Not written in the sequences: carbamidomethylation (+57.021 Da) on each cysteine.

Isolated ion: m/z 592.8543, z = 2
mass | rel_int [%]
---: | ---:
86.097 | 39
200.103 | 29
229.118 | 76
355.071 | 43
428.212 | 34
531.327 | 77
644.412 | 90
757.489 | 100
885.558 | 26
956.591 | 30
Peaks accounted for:
86.097,imm. L/I
200.103,AQ internal
229.118,b2
428.212,b4
531.327,y5
644.412,y6
757.489,y7
885.558,y8
956.591,y9
Matches:
* LDAQLIVVGTR	0.99
Error: +1.3 ppm
Measured neutral mass: 1183.694 Da

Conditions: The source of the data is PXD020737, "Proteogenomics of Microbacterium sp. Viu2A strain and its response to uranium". The sample analysed here came from Microbacterium sp. Sample details: strain: Viu2A. Digestion enzyme: trypsin. Measurements were performed with Q Exactive HF as the instrument.